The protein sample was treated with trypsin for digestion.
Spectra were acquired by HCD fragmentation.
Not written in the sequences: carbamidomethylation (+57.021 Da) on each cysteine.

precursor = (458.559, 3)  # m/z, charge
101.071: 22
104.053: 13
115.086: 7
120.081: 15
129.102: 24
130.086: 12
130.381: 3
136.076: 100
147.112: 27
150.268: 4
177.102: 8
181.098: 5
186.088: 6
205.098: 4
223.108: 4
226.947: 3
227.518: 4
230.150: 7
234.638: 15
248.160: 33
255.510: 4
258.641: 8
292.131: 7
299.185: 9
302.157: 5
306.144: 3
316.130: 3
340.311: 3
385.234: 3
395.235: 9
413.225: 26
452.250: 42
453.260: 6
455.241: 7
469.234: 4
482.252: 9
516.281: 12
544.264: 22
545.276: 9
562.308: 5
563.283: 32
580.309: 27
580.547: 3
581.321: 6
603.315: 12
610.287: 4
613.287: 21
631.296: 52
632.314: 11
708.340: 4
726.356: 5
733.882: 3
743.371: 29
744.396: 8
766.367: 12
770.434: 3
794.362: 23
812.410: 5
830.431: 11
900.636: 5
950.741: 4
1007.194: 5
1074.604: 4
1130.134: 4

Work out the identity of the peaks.
y(1) +K = 147.112; y(2) +T = 248.160; y(4) +GF = 452.250; y(5) +Q = 580.309; y(6) +Y = 743.371; b(3) +AAR = 299.185; b(4) +N = 413.225; b(5) +M = 544.264; b(6) +S = 631.296; b(7) +Y = 794.362; y(1)-H2O = 129.102; y(1)-NH3 = 130.086; y(2)-H2O = 230.150; y(5)-NH3 = 563.283; b(6)-H2O = 613.287; a(2) = 115.086; a(7) = 766.367; GF-CO internal = 177.102; QG internal = 186.088; GF internal = 205.098; YQ internal = 292.131; GFT internal = 306.144; Imm-Q = 101.071; Imm-M = 104.053; Imm-F = 120.081; Imm-Y = 136.076

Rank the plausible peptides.
AARNMSYQGFTK 99%

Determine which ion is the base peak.
Peak at m/z 136.076, assigned Imm-Y: the immonium ion of tyrosine.

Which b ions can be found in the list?
b3, b4, b5, b6 and b7.

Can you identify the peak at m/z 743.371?
The peak at m/z 743.371 is assigned to y(6), which represents the last 6 residues (YQGFTK), charge 1+.